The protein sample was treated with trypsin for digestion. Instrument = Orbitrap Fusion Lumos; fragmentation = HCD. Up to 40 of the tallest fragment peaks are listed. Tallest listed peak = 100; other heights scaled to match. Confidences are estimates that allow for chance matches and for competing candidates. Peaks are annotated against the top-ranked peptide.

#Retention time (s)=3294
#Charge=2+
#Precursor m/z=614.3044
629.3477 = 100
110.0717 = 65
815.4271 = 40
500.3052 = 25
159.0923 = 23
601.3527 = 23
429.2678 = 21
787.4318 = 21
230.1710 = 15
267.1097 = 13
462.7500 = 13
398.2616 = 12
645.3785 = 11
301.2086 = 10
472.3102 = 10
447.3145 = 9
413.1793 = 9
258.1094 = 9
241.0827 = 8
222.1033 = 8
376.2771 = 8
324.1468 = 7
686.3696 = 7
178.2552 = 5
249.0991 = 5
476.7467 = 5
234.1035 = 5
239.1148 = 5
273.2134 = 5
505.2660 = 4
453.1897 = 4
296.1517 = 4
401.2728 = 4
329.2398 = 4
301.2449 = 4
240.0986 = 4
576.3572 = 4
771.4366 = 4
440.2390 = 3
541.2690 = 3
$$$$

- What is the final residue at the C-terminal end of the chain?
  It is glutamine (Q).

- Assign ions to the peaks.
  {"413.18": "y(3) +HEQ", "301.21": "b(1) +(tmt)-A", "429.27": "b(2) +Q", "500.31": "b(3) +A", "629.35": "b(4) +E", "815.43": "b(5) +W", "476.75": "b(6)²⁺ +H", "541.27": "b(7)²⁺ +E", "258.11": "y(2)-H2O", "273.21": "a(1)", "401.27": "a(2)", "472.31": "a(3)", "601.35": "a(4)", "787.43": "a(5)", "239.11": "HE-CO internal", "249.10": "HE-H2O internal", "267.11": "HE internal", "296.15": "WH-CO internal", "324.15": "WH internal", "453.19": "EWH internal", "110.07": "imm(H)", "159.09": "imm(W)", "230.17": "whole tag"}

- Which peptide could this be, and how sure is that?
  (tmt)-AQAEWHEQ
Match probability: 0.99

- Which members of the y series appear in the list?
  y3.

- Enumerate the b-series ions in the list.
  b1, b2, b3, b4, b5, b6 and b7.

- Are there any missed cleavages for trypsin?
  No site was missed.

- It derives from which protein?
  Major membrane immunogen, membrane-anchored lipoprotein (Dhaf_1503, B8FP30), residues 105 to 112.